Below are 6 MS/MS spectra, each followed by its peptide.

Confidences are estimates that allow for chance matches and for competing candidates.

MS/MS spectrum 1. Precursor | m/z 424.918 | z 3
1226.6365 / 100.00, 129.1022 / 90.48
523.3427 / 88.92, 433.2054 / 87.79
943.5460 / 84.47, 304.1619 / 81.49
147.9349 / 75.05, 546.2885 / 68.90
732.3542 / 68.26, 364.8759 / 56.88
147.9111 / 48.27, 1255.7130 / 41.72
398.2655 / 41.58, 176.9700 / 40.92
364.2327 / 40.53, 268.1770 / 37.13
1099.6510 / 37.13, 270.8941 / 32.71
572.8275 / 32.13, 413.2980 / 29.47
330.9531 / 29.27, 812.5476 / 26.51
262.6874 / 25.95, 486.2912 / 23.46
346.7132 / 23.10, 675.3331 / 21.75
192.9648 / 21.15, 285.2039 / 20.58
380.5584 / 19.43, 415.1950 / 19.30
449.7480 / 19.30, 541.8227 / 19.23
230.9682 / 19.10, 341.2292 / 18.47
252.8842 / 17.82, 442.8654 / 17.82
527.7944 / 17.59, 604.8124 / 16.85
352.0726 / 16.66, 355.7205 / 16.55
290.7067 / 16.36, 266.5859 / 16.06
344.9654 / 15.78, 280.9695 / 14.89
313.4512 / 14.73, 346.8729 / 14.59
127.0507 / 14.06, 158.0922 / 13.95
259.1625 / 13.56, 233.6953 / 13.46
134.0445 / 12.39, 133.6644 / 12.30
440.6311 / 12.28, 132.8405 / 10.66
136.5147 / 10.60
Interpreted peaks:
304.1619	y2 +ER
433.2054	y3 +E
546.2885	y4 +I
675.3331	y5 +E
732.3542	y6 +G
572.8275	y9^2 +RKK
285.2039	b2 +KR
413.2980	b3 +K
364.2327	b6^2 +KGE
158.0922	y1-NH3
415.1950	y3-H2O
268.1770	b2-NH3
262.6874	b4-NH3^2
290.7067	b5-H2O^2
355.7205	b6-NH3^2
Likeliest peptide: KRKKGEIEER (confident)
Calculated mass: 1271.7310 Da | Taxon: Caenorhabditis elegans

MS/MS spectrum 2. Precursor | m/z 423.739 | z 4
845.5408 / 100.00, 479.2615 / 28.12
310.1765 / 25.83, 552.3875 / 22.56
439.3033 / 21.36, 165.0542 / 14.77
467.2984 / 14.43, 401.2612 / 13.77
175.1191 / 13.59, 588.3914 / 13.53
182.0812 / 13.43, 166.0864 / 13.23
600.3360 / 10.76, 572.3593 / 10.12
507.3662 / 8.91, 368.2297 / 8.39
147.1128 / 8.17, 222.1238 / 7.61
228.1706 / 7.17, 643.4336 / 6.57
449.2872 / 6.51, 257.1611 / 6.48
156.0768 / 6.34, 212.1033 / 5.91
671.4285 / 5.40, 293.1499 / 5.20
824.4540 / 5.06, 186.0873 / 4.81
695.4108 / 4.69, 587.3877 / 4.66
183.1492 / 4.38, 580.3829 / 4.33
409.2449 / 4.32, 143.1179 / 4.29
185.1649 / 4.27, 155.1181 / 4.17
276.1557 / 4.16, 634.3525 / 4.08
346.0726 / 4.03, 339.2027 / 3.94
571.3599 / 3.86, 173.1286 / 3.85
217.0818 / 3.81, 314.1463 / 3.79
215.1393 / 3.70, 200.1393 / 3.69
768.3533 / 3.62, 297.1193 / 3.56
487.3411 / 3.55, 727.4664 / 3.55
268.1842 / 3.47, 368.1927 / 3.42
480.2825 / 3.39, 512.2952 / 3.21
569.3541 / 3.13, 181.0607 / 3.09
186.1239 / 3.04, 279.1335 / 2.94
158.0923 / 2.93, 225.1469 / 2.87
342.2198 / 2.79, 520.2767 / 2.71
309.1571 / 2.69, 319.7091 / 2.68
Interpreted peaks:
182.0812	y1 +Y
310.1765	y2 +K
409.2449	y3 +V
480.2825	y4 +A
293.1499	y2-NH3
368.2297	b3-H2O
467.2984	b4-H2O
580.3829	b5-H2O
695.4108	b6-H2O
824.4540	b7-H2O
Likeliest peptide: EKKVIDEKQNAVKY (fairly confident)
Calculated mass: 1690.9254 Da | Taxon: Caenorhabditis elegans

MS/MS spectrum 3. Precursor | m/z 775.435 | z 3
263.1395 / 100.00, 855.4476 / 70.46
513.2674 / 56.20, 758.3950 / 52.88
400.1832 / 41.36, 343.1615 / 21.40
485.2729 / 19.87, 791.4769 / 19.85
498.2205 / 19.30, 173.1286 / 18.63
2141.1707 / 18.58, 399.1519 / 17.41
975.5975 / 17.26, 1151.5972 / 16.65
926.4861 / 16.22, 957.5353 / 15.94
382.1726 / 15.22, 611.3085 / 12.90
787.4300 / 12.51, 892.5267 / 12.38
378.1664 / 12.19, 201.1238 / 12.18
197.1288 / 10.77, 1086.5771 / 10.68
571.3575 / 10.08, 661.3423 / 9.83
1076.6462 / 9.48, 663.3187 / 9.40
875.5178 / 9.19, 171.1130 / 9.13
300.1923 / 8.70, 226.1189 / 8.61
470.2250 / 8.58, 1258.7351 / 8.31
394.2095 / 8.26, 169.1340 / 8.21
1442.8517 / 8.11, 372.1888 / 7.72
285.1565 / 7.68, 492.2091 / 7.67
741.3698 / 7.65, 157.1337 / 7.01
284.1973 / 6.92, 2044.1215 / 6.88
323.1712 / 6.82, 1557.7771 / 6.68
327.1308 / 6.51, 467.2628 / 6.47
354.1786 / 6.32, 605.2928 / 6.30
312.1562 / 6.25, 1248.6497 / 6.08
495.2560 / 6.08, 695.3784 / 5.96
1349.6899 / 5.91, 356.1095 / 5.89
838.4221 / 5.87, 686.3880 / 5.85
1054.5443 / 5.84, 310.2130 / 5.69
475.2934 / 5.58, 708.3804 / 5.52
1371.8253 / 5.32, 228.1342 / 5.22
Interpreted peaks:
661.3423	y5
758.3950	y6 +P
855.4476	y7 +P
926.4861	y8 +A
1054.5443	y9 +Q
1151.5972	y10 +P
1248.6497	y11 +P
1349.6899	y12 +T
975.5975	b9
1076.6462	b10 +T
741.3698	y6-NH3
838.4221	y7-NH3
157.1337	a2
323.1712	internal PPQ
394.2095	internal PPQA
Likeliest peptide: ALPPVRILDTPPQAPPPNQRF (fairly confident)
Calculated mass: 2323.2801 Da | Taxon: Caenorhabditis elegans

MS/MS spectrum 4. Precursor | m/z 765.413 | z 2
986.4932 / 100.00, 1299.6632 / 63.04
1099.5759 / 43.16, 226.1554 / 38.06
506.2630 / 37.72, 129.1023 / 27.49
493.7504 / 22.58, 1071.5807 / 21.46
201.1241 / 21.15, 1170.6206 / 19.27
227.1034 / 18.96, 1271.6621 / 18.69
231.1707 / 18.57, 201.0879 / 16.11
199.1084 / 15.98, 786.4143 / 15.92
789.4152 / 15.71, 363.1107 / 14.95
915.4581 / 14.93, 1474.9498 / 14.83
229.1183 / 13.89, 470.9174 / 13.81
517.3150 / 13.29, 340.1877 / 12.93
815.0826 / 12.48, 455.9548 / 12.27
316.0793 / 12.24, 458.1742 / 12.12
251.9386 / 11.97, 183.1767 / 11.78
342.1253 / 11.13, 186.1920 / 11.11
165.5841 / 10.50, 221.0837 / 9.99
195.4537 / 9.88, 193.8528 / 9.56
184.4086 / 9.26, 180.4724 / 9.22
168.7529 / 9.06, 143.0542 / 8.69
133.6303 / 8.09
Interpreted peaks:
231.1707	y2 +VL
786.4143	b7
915.4581	b8 +E
986.4932	b9 +A
493.7504	b9^2
1099.5759	b10 +I
1170.6206	b11 +A
1299.6632	b12 +E
1071.5807	a10
1271.6621	a12
Likeliest peptide: VSRESLNEAIAEVL (fairly confident)
Calculated mass: 1528.8097 Da | Taxon: Caenorhabditis elegans

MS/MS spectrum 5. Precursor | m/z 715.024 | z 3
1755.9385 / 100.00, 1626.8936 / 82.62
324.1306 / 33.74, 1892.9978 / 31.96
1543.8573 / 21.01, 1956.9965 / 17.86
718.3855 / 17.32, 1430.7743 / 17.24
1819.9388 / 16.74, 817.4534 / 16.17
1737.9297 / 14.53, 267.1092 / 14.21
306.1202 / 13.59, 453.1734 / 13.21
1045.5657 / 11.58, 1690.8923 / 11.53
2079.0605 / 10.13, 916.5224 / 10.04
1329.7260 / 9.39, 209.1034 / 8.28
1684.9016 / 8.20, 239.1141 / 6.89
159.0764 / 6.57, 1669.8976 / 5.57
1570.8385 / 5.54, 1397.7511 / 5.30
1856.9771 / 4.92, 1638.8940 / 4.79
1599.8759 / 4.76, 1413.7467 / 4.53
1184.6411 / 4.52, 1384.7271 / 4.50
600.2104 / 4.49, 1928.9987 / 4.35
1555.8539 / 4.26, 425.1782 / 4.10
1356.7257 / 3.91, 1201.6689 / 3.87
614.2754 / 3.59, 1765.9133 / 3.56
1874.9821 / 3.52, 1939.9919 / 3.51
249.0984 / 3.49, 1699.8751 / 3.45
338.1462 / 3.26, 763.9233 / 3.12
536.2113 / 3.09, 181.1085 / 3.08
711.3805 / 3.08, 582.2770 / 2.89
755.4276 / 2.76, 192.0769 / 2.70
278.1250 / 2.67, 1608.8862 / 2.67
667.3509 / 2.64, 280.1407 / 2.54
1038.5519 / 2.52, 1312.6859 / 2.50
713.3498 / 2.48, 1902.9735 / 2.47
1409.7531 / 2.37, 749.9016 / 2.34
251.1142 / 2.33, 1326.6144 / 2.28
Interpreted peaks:
718.3855	y7
817.4534	y8 +V
916.5224	y9 +V
1045.5657	y10 +E
1201.6689	y11 +R
1329.7260	y12 +Q
1430.7743	y13 +T
1543.8573	y14 +I
1690.8923	y15 +M(+15.99)
1819.9388	y16 +E
1956.9965	y17 +H
324.1306	b3 +DAH
453.1734	b4 +E
600.2104	b5 +M(+15.99)
614.2754	b10^2
1326.6144	b11 +V
713.3498	b12^2 +V
1184.6411	y11-NH3
1413.7467	y13-NH3
763.9233	y14-NH3^2
1626.8936	y15-CH4SO
1755.9385	y16-CH4SO
1892.9978	y17-CH4SO
306.1202	b3-H2O
536.2113	b5-CH4SO
159.0764	a2
425.1782	a4
338.1462	internal AHE
Likeliest peptide: DAHEM(+15.99)ITQREVVSQRASVA (confident)
Calculated mass: 2142.0488 Da | Taxon: Caenorhabditis elegans

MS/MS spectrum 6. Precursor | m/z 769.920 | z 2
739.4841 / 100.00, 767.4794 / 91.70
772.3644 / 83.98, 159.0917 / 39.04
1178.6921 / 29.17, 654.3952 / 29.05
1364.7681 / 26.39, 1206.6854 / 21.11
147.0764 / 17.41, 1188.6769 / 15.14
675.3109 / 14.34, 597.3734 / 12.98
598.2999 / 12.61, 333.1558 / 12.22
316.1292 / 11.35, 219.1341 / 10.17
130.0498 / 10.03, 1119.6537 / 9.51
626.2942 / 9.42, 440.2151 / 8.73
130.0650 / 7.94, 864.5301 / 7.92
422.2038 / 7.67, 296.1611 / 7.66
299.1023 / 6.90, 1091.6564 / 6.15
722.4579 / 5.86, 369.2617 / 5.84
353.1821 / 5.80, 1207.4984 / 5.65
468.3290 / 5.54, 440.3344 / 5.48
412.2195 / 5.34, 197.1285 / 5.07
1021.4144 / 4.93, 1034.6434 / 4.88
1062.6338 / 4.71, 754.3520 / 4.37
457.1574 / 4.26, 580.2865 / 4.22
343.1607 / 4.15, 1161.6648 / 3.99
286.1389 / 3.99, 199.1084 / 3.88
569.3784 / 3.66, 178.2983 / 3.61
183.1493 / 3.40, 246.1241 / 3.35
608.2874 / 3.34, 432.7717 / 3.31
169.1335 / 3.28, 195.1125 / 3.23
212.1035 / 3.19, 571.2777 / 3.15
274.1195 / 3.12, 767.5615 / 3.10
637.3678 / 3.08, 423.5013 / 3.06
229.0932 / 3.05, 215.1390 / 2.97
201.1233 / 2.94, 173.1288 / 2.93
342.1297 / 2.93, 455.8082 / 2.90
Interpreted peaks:
147.0764	y1 +Q
333.1558	y2 +W
675.3109	y6
772.3644	y7 +P
369.2617	b3 +RVI
468.3290	b4 +V
597.3734	b5 +E
654.3952	b6 +G
767.4794	b7 +L
864.5301	b8 +P
432.7717	b8^2
1062.6338	b10 +PT
1119.6537	b11 +G
1206.6854	b12 +S
130.0498	y1-NH3
316.1292	y2-NH3
754.3520	y7-H2O
637.3678	b6-NH3
1188.6769	b12-H2O
440.3344	a4
569.3784	a5
739.4841	a7
1034.6434	a10
1091.6564	a11
1178.6921	a12
195.1125	internal PP
199.1084	internal PT
246.1241	internal SW-CO
274.1195	internal SW
286.1389	internal VEG
296.1611	internal PPT
343.1607	internal PTGS
353.1821	internal PPTG
440.2151	internal PPTGS
626.2942	internal PPTGSW
159.0917	immonium W
Likeliest peptide: RVIVEGLPPTGSWQ (confident)
Calculated mass: 1537.8253 Da | Taxon: Caenorhabditis elegans

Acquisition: Sample species: Caenorhabditis elegans. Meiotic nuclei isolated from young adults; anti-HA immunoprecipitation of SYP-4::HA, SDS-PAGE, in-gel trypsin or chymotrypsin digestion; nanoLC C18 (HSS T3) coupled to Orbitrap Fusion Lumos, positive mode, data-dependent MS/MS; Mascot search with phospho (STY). Protein digestion was performed with chymotrypsin.